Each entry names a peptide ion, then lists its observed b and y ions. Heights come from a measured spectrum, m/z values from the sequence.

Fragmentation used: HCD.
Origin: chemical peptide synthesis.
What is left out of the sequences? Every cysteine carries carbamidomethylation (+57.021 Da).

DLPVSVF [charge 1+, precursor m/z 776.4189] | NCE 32
166.086 [11] <y1>
229.118 [37] <b2>
326.171 [100] <b3>
352.187 [20] <y3>
425.239 [17] <b4>
512.271 [18] <b5>
548.308 [67] <y5>

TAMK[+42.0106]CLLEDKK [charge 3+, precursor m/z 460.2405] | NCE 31
138.108 [5] <y2++>
147.113 [51] <y1>
173.092 [60] <b2>
275.208 [100] <y2>
304.133 [4] <b3>
316.684 [11] <y5++>
390.235 [42] <y3>
474.238 [23] <b4>
519.277 [87] <y4>
538.294 [59] <y8++>
603.815 [96] <y9++>
632.361 [90] <y5>
634.269 [28] <b5>
639.333 [37] <y10++>
745.445 [48] <y6>
747.353 [5] <b6>
905.476 [100] <y7>
1075.582 [33] <y8>

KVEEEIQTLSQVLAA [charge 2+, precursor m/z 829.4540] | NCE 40
161.092 [36] <y2>
228.171 [7] <b2>
274.176 [11] <y3>
357.213 [21] <b3>
428.724 [21] <b7++>
479.248 [44] <b8++>
486.256 [19] <b4>
535.790 [5] <b9++>
579.306 [15] <b10++>
615.298 [61] <b5>
692.870 [6] <b12++>
728.383 [100] <b6>
856.441 [75] <b7>
957.489 [88] <b8>
1070.573 [31] <b9>
1157.605 [15] <b10>
1285.663 [14] <b11>
1384.732 [2] <b12>

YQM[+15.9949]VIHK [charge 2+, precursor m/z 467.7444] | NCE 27
147.113 [45] <y1>
284.172 [30] <y2>
292.129 [49] <b2>
322.183 [12] <y5++>
386.213 [23] <y6++>
397.256 [16] <y3>
439.165 [15] <b3>
496.324 [15] <y4>
538.233 [4] <b4>
643.360 [100] <y5>
651.317 [6] <b5>
771.418 [22] <y6>
788.376 [14] <b6>